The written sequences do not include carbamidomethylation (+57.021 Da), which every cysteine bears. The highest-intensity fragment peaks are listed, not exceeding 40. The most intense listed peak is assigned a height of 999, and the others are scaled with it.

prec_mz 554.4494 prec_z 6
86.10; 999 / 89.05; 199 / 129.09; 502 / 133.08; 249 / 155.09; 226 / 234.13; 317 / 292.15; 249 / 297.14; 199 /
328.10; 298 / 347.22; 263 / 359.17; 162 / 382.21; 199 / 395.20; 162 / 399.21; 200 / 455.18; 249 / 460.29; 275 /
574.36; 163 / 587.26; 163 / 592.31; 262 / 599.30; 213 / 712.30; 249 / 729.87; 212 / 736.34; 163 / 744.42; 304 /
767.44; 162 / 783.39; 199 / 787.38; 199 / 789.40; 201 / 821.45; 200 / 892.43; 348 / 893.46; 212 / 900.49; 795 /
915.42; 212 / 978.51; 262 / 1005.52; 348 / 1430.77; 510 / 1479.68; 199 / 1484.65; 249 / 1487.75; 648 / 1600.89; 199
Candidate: LGVEAEVHGIIGATENMIGPAAYKPDDILISK
Assignment confidence: fairly confident, 90%
Mods: none; Monoisotopic mass: 3320.7326 Da; Cleavages seen: 11 of 31; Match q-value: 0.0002; Source protein: Cytosol aminopeptidase (pepA, O25294); Position in protein: 298-329; Neutral mass: 3320.653 Da; Residues the ladder does not order: L1-E4, A5-E6, V7-G9, I11-M17, P20-K24, P25-I28, S31-K32
Identified fragments:
86.10	imm L/I
129.09	y1-H2O
234.13	y2
347.22	y3
382.21	b4-NH3
399.21	b4
460.29	y4
599.30	b6
744.42	y14²⁺
787.38	b16-NH3²⁺ or b16-H2O²⁺
892.43	b9
893.46	b9 13C
900.49	y8
1005.52	b10
1430.77	y13
1479.68	b29-H2O²⁺ or b29-NH3²⁺
1487.75	y14
1600.89	y15

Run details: Proteins were proteolysed with trypsin. MS2 resolution: low (0.5 m/z tolerance).